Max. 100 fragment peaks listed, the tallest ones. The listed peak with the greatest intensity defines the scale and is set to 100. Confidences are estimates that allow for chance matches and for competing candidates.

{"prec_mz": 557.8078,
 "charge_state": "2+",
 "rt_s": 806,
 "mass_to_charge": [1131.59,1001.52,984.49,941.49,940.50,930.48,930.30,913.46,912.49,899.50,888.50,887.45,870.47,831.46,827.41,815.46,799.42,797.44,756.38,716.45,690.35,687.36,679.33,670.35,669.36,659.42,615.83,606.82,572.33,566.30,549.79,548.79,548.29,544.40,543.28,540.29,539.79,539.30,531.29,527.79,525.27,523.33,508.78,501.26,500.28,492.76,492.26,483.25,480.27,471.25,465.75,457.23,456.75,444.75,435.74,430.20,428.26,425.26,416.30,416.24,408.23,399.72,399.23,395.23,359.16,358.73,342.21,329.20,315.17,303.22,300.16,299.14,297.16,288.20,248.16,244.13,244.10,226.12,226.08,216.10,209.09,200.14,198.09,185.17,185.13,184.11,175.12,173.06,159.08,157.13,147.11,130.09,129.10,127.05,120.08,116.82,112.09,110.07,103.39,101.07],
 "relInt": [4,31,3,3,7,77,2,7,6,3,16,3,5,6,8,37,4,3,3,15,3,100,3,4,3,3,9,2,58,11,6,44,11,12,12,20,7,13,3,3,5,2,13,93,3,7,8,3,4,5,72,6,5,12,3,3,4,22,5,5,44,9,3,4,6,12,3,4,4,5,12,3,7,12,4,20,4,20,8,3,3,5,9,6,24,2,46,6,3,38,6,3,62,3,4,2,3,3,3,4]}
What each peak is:
110.07,immonium H
112.09,immonium R-NH3
120.08,immonium F
157.13,a2
175.12,y1
185.13,b2
244.13,int. DK
288.20,y2
300.16,b3
359.16,int. DKD
399.23,y6-H2O++
399.72,y6-NH3++
408.23,y6++
425.26,y3
428.26,b4
430.20,int. ADKD
456.75,y7-H2O++
457.23,y7-NH3++
465.75,y7++
492.26,y8-H2O++
492.76,y8-NH3++
501.26,y8++
525.27,b5-H2O
543.28,b5
572.33,y4
687.36,y5
690.35,b6
797.44,y6-H2O
799.42,a7
815.46,y6
827.41,b7
913.46,y7-NH3
930.48,y7
940.50,b8
1001.52,y8
Proposed peptide: LADKDFHLR - almost certain
Elemental formula: C50H79N15O14 | Theoretical neutral mass: 1113.5931 Da | Precursor mass error: +7.1 ppm | Intensity explained: 63% | Cleavages seen: 8 of 8 | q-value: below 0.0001 | From protein: Carbonic anhydrase (C3Y92_00385, A0A4P6HJ21) | Location: 142-150 | Measured neutral mass: 1113.601 Da

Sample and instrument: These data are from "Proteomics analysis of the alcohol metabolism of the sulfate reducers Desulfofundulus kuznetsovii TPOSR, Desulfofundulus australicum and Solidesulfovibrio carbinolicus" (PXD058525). Sample details: material: cells; genotype: wild type; treatment: electron donor: ethanol; dose: 20 mM; medium: sulfate basal medium with cobalt and vitamin B12; time: mid-exponential phase. Digestion of the proteins employed trypsin. Mass spectrometer: Orbitrap Exploris 480. Fragmentation method: HCD.